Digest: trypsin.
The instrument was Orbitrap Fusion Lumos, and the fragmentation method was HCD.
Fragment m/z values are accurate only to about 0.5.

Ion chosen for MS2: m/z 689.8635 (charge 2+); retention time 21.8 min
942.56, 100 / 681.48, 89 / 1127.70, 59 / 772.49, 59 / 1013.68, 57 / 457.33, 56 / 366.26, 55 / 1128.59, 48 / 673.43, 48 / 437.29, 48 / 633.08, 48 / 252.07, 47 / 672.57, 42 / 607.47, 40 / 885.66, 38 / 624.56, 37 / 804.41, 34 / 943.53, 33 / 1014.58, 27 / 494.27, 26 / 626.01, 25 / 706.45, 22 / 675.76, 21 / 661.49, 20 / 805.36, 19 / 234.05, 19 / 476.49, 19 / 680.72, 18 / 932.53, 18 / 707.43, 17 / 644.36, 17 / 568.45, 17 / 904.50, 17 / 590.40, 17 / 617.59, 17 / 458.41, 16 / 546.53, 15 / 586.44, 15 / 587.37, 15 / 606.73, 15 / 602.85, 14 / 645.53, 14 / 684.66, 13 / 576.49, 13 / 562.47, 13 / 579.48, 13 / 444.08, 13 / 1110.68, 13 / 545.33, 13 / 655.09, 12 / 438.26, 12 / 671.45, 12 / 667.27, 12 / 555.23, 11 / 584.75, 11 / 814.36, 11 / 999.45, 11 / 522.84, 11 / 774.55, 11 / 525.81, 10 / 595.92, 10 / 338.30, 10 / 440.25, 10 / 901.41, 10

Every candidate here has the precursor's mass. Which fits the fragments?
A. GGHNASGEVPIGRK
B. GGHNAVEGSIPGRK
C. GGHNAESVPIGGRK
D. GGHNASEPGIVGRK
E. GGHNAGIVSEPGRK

Selected: E, GGHNAGIVSEPGRK. Matched b and y ions stand at 8 for A, 9 for B, 8 for C, 8 for D and 16 for E.

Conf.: 0.99
Identified fragments: 457.33 -> y4, 586.44 -> y5, 673.43 -> y6, 772.49 -> y7, 885.66 -> y8, 942.56 -> y9, 1013.68 -> y10, 1127.70 -> y11, 633.08 -> y12^2, 661.49 -> y13^2, 252.07 -> b3, 366.26 -> b4, 437.29 -> b5, 494.27 -> b6, 607.47 -> b7, 706.45 -> b8, 1110.68 -> y11-NH3, 590.40 -> b7-NH3, 904.50 -> b10-H2O, 338.30 -> a4, 438.26 -> b5+i, 458.41 -> y4+i, 943.53 -> y9+i, 1014.58 -> y10+i, 1128.59 -> y11+i